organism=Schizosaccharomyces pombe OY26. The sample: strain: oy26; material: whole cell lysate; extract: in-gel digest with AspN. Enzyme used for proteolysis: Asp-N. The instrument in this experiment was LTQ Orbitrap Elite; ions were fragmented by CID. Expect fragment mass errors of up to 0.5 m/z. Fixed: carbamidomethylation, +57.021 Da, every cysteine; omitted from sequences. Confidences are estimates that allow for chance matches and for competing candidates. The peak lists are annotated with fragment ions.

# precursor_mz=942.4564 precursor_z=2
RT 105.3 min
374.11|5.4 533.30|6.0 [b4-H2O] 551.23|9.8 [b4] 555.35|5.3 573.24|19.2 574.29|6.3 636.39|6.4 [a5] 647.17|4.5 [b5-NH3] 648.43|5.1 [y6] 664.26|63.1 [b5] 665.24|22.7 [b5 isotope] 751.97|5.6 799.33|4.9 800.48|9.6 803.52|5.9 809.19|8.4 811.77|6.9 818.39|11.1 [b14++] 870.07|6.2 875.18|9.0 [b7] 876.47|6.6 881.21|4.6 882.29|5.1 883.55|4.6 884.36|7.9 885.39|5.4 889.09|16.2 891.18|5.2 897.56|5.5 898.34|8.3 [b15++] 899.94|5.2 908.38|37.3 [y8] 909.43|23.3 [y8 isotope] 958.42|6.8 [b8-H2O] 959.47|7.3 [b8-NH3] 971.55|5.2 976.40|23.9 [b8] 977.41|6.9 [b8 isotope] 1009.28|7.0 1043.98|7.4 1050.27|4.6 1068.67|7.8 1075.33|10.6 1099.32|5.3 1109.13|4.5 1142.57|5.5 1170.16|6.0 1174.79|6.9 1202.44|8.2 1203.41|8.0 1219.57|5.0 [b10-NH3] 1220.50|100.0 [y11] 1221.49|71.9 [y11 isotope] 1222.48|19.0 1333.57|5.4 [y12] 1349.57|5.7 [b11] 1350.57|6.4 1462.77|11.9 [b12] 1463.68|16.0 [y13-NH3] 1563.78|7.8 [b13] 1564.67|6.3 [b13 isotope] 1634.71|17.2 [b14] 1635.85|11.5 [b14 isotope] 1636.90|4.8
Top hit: DCKFLPNTPYLLTACA, probability 0.99
Chemical formula: C84H130N20O25S2
Calculated monoisotopic mass: 1882.8957 Da
Error: +1.3 ppm
Intensity explained: 66%
Bonds covered: 10 of 15
Protein match: Uncharacterized WD repeat-containing protein C25H1.08c (SPAC25H1.08c, O13982)